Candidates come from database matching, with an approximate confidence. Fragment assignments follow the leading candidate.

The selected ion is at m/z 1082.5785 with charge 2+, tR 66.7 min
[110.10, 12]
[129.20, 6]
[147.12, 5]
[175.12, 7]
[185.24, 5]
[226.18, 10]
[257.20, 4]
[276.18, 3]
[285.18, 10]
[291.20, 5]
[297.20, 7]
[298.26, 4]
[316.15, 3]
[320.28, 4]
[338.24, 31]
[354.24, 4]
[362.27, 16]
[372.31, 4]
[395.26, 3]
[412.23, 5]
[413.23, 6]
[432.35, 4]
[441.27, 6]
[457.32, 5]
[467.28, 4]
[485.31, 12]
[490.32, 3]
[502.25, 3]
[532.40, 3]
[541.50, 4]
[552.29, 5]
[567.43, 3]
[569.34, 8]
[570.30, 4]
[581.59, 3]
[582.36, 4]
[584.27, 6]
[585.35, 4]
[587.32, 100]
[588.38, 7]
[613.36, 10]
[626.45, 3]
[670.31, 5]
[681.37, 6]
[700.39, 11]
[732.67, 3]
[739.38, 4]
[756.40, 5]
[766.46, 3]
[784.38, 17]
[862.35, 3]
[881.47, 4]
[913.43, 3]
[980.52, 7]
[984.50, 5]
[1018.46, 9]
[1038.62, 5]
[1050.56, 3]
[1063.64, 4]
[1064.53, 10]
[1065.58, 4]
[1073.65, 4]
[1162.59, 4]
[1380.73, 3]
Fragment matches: 147.12 -> y1 | 291.20 -> y3 | 362.27 -> y4 | 490.32 -> y5 | 587.32 -> y6 | 700.39 -> y7 | 913.43 -> y9 | 984.50 -> y10 | 1380.73 -> y14 | 338.24 -> b3 | 485.31 -> b4 | 613.36 -> b5 | 670.31 -> b6 | 784.38 -> b7 | 881.47 -> b8 | 980.52 -> b9 | 129.20 -> y1-H2O | 569.34 -> y6-H2O | 320.28 -> b3-H2O | 467.28 -> b4-H2O | 766.46 -> b7-H2O | 1063.64 -> b10-H2O | 1064.53 -> b10-NH3 | 1162.59 -> b11-H2O | 457.32 -> a4 | 756.40 -> a7 | 1073.65 -> precursor-H2O 2+ | 110.10 -> imm. H | 588.38 -> y6 isotope
Candidate peptides: {"TVHFQGNPVTVANVIPQAGSK": "very high, 99%"}
Modified residues: none
Elemental formula: C96H154N28O29
Calculated monoisotopic mass: 2163.1437 Da
Mass error: -0.6 ppm
Bond coverage: 15 of 20
Neutral mass: 2163.142 Da

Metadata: Biological source: Salmonella phage SPN3US. The proteins underwent trypsin digestion. Mass spectrometer: Orbitrap Fusion Lumos. MS2 resolution: low (0.5 m/z tolerance).